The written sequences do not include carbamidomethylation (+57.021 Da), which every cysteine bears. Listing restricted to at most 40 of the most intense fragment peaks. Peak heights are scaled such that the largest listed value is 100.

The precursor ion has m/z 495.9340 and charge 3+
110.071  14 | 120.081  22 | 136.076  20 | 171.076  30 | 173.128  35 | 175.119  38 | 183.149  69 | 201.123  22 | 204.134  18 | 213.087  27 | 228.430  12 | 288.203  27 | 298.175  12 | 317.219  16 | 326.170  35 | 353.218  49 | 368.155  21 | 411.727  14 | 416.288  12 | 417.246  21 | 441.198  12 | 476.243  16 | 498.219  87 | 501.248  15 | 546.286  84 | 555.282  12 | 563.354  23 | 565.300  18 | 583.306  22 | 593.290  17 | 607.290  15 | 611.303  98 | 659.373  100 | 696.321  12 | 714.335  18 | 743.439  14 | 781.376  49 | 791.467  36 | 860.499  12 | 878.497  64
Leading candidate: EQQLSAGIIEELR
Posterior probability: 99%
Theoretical neutral mass: 1484.7835 Da; Precursor mass error: -2.2 ppm; Explained intensity: 25%; Bonds covered: 6 of 12; Protein: Sushi repeat-containing protein SRPX2 (Srpx2, B5DF94); Position in protein: 395-407
Peak assignments:
659.37,y5
546.29,y4
175.12,y1
288.20,y2
417.25,y3
368.16,b3-H2O
714.34,b7

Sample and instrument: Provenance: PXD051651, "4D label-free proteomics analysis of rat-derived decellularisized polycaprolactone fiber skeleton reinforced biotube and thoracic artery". Sample from Rattus norvegicus. Peptides were generated by digestion with trypsin. Acquisition details: instrument Orbitrap Fusion, fragmentation HCD.